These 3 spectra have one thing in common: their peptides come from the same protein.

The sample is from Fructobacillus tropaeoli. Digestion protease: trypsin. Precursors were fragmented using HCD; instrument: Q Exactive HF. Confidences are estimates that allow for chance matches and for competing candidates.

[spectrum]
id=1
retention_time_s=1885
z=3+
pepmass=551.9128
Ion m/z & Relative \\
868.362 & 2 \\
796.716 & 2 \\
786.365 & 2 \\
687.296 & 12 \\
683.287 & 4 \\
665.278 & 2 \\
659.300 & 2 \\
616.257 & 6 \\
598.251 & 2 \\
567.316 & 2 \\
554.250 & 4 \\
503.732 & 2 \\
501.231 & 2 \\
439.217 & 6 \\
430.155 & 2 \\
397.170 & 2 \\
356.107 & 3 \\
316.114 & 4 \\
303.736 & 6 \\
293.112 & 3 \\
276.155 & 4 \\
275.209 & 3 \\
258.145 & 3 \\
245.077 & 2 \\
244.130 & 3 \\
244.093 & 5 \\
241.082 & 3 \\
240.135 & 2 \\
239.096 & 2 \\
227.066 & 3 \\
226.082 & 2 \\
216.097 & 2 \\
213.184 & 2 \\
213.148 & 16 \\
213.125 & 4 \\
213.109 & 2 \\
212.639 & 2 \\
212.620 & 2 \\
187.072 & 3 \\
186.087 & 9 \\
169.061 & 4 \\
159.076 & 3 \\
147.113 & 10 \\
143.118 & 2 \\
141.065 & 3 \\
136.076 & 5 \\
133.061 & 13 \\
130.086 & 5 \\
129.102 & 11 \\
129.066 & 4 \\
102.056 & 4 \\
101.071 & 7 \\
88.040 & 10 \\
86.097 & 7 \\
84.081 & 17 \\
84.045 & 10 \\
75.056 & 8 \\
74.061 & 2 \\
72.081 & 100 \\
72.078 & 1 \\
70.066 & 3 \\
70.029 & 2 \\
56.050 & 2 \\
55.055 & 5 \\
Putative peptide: KDQEDAVGQEDYEK 0.99
Peak labels:
  72.081 immonium V
  74.061 y1++
  84.045 immonium E-H2O
  84.081 immonium K-NH3
  88.040 immonium D
  101.071 immonium Q
  102.056 immonium E
  129.102 y1-H2O+
  130.086 y1-NH3+
  136.076 immonium Y
  147.113 y1+
  159.076 int. DA-CO
  186.087 int. GQ
  187.072 int. DA
  216.097 int. DQ-CO
  227.066 int. ED-H2O
  244.093 int. DQ
  244.130 b2+
  245.077 int. ED
  258.145 y2-H2O+
  276.155 y2+
  293.112 int. YE
  316.114 int. EDA
  397.170 y6-H2O++
  430.155 int. GQED
  439.217 y3+
  501.231 b4+
  554.250 y4+
  598.251 b5-H2O+
  616.257 b5+
  659.300 a6+
  665.278 y5-H2O+
  683.287 y5+
  687.296 b6+
  786.365 b7+
  868.362 y7+

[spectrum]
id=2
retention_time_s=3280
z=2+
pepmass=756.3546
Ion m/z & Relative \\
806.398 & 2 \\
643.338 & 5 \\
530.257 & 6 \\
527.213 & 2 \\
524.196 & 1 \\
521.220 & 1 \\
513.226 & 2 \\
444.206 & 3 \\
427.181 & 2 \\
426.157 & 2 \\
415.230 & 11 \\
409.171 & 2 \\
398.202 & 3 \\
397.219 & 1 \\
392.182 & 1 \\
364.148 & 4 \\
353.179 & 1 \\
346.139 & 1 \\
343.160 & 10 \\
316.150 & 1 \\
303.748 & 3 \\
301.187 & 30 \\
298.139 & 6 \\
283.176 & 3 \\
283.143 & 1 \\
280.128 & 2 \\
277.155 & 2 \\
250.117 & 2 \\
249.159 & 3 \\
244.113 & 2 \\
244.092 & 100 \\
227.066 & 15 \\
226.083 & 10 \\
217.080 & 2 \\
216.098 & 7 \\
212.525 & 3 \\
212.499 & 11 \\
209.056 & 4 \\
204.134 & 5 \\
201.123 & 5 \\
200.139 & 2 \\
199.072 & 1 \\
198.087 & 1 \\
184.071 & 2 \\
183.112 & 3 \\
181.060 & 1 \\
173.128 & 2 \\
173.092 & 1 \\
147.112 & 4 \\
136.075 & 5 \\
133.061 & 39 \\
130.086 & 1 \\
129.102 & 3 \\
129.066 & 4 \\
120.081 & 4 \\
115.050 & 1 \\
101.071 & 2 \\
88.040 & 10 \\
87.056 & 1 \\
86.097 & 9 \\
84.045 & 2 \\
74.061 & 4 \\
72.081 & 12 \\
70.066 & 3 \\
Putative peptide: DQVTDFYLDNPGK 0.99
Peak labels:
  70.066 immonium P
  72.081 immonium V
  74.061 immonium T
  84.045 immonium Q-NH3
  86.097 immonium L/I
  87.056 immonium N
  88.040 a1+
  101.071 immonium Q
  120.081 immonium F
  129.102 y1-H2O+
  130.086 y1-NH3+
  136.075 immonium Y
  147.112 y1+
  173.128 int. VT-CO
  183.112 int. VT-H2O
  199.072 int. TD-H2O
  201.123 int. VT
  204.134 y2+
  216.098 a2+
  217.080 int. TD
  226.083 b2-H2O+
  227.066 b2-NH3+
  244.092 b2+
  249.159 int. YL-CO
  277.155 int. YL
  283.176 y3-H2O+
  298.139 int. VTD-H2O
  301.187 y3+
  316.150 int. VTD
  343.160 b3+
  346.139 int. TDF-H2O
  364.148 int. TDF
  392.182 int. YLD
  397.219 y4-H2O+
  398.202 y4-NH3+
  415.230 y4+
  427.181 b4-NH3+
  444.206 b4+
  513.226 y5-NH3+
  527.213 int. TDFY
  530.257 y5+
  643.338 y6+
  806.398 y7+

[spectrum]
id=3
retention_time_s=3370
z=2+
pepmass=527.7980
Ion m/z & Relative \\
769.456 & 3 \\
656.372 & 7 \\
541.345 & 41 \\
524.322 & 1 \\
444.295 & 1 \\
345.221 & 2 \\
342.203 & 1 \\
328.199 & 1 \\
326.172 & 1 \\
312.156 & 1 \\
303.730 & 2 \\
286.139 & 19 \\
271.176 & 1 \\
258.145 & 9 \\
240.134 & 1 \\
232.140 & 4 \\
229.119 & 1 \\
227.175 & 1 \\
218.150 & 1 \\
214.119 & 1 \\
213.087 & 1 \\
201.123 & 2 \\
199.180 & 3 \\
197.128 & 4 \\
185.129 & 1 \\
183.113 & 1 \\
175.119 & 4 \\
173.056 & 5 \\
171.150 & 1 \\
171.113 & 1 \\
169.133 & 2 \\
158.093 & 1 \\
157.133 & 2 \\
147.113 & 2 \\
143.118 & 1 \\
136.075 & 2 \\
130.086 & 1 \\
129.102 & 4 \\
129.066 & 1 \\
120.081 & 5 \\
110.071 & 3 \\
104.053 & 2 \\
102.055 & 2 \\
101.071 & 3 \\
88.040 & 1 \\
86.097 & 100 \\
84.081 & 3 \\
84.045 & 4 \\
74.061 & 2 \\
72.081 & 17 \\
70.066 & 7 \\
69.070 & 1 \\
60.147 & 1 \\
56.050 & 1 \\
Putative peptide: DGLLDPVIGR 0.99
Peak labels:
  70.066 immonium P
  72.081 immonium V
  86.097 immonium L/I
  88.040 a1+
  143.118 int. GL-CO
  158.093 y1-NH3+
  169.133 int. PV-CO
  171.113 int. GL
  173.056 b2+
  175.119 y1+
  197.128 int. PV
  199.180 int. LL-CO
  201.123 int. LD-CO
  213.087 int. DP
  227.175 int. LL
  229.119 int. LD
  232.140 y2+
  258.145 a3+
  271.176 y5++
  286.139 b3+
  312.156 int. DPV
  326.172 int. LDP
  328.199 y3-NH3+
  342.203 int. LLD
  345.221 y3+
  444.295 y4+
  524.322 y5-NH3+
  541.345 y5+
  656.372 y6+
  769.456 y7+

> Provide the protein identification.
ATP-binding subunit ClpA (ClpA) (FTRO_0080070, A0A3F3H4L1).

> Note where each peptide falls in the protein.
DGLLDPVIGR (100-109), KDQEDAVGQEDYEK (350-363), DQVTDFYLDNPGK (677-689).

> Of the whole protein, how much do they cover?
37 of 720 amino acid residues (5%).